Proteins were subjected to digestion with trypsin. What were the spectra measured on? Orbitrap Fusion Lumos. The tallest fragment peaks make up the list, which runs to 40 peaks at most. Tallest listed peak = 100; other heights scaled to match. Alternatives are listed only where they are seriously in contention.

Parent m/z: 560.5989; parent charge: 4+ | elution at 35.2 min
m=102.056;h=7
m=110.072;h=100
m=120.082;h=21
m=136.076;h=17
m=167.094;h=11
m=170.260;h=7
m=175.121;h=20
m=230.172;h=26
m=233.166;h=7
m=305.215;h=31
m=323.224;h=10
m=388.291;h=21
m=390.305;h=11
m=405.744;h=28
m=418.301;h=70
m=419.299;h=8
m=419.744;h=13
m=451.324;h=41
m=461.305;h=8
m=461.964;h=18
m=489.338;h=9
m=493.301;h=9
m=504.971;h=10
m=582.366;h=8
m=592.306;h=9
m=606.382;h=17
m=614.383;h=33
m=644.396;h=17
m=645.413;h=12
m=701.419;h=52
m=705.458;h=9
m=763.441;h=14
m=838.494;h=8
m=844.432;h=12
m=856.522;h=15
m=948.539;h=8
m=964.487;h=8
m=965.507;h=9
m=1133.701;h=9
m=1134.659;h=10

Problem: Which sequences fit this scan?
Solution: [TMTpro]-LPEGHLK[TMTpro]ELYK[TMTpro]
Reliability: 99%

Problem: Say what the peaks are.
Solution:
mz,ion
451.324,y1+
614.383,y2+
856.522,y4+
418.301,b1+
644.396,b3+
701.419,b4+
419.744,b5++
461.964,b7+++
504.971,b8+++
838.494,y4-H2O+
390.305,a1+
102.056,immonium E
110.072,immonium H
136.076,immonium Y
305.215,intact tag

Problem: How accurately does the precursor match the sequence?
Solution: The error is +4.8 ppm, given a calculated m/z of 560.5962.

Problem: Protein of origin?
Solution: Heat shock 70 kDa protein 12A (Hspa12a, Q8K0U4), residues 330 to 340.